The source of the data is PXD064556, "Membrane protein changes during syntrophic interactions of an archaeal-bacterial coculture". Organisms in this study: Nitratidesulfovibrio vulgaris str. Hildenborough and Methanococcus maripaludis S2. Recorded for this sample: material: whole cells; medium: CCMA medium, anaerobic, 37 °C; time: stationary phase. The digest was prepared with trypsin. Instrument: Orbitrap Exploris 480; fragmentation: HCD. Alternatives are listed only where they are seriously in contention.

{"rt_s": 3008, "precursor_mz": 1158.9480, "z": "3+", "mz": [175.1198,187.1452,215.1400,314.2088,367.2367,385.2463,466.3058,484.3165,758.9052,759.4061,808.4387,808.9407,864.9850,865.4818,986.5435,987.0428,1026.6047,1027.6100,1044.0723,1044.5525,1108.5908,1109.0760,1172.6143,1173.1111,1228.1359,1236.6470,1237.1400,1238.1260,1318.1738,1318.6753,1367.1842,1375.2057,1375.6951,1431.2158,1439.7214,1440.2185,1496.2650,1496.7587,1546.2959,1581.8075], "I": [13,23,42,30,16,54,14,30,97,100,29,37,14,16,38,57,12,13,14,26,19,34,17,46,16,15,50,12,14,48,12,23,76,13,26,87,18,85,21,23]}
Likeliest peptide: TLVAVLENYQQEDGSVIVPEVLRPYMGGLER
Estimated confidence: high, 99%
Formula: C154H248N40O49S; Calculated mass: 3473.7865 Da; Precursor mass error: +10.3 ppm; Cleavages seen: 16 of 30; Organism: Nitratidesulfovibrio vulgaris; Neutral mass: 3473.822 Da; Residues whose order the peaks leave open: T1-L2, G14-V16, P19-E30
Interpreted peaks:
175.1198 y1
187.1452 a2
215.1400 b2
314.2088 b3
367.2367 b4-H2O
385.2463 b4
466.3058 b5-H2O
484.3165 b5
758.9052 y13++
759.4061 y13++ iso1
808.4387 y14++
808.9407 y14++ iso1
864.9850 y15++
865.4818 y15++ iso1
986.5435 y18++
987.0428 y18++ iso1
1044.0723 y19++
1108.5908 y20++
1172.6143 y21++
1173.1111 y21++ iso1
1228.1359 y22-NH3++
1236.6470 y22++
1318.1738 y23++
1375.2057 y24++
1431.2158 y25-NH3++
1439.7214 y25++
1496.2650 y26++